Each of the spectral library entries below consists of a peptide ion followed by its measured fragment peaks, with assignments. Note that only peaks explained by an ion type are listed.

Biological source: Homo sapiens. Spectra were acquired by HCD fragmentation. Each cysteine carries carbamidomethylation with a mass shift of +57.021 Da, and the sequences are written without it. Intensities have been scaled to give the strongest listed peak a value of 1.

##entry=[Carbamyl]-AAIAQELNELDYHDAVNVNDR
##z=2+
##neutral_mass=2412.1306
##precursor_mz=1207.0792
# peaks
(101.071 0.038) Q immonium
(115.051 0.167) b1+
(157.134 0.055) AI-CO internal
(158.093 0.043) a2+
(175.120 0.280) y1+
(185.129 0.052) AI internal
(186.088 0.572) b2+
(200.104 0.139) AQ internal
(244.094 0.038) NE internal
(256.167 0.073) AIA internal
(258.110 0.146) QE internal
(271.178 0.272) a3+
(290.146 0.047) y2+
(299.173 1.000) b3+
(313.188 0.079) IAQ internal
(329.148 0.209) AQE internal
(357.179 0.067) ELN internal
(370.210 0.499) b4+
(384.225 0.050) AIAQ internal
(387.164 0.035) y3-NH3+
(404.191 0.172) y3+
(442.232 0.100) IAQE internal
(498.270 0.051) b5+
(503.260 0.110) y4+
(600.278 0.067) y5-NH3+
(610.286 0.051) b6-NH3+
(617.304 0.323) y5+
(627.313 0.253) b6+
(716.373 0.191) y6+
(740.398 0.038) b7+
(787.410 0.642) y7+
(837.381 0.040) y14++
(885.412 0.052) y8-NH3+
(893.923 0.046) y15++
(894.429 0.057) y15++ isotope
(902.439 0.341) y8+
(949.441 0.032) y16-H2O++
(983.482 0.051) b9+
(1039.498 0.374) y9+
(1049.489 0.041) y18-NH3++
(1057.996 0.030) y18++
(1058.497 0.052) y18++ isotope
(1202.560 0.472) y10+
(1300.570 0.032) y11-NH3+
(1317.588 0.303) y11+
(1430.672 0.197) y12+
(1559.713 0.067) y13+
(1673.757 0.123) y14+
(1786.842 0.069) y15+
(1915.890 0.045) y16+
Confidence in the match: near certain